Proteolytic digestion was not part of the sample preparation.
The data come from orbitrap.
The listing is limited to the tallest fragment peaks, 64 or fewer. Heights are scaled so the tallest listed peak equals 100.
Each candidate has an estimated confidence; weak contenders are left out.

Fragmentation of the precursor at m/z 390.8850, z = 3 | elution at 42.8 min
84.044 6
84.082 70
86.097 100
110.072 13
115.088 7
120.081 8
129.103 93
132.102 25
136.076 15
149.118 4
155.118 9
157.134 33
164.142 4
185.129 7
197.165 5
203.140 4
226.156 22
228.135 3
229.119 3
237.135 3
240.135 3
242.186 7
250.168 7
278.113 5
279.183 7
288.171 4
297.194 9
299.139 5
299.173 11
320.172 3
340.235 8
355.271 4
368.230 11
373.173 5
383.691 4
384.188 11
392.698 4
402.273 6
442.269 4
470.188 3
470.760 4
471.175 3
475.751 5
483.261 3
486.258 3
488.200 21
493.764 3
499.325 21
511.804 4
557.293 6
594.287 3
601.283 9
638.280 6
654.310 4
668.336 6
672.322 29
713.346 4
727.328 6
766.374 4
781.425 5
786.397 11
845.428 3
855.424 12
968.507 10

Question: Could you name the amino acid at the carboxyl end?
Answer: L/I, that is, leucine or isoleucine.

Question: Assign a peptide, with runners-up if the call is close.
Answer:
- ALKEDDPKAAL | 99%

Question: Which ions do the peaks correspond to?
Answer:
84.044	E-H2O immonium
84.082	K-NH3 immonium
86.097	L/I immonium
132.102	y1
157.134	a2
185.129	b2
203.140	y2
250.168	y5++
297.194	internal-PKA
368.230	internal-PKAA
373.173	internal-KED
402.273	y4
442.269	b4
475.751	b9-H2O++
486.258	internal-LKED
488.200	internal-KEDD
493.764	y9++
499.325	y5
557.293	b5
654.310	b6-H2O
672.322	b6
968.507	b9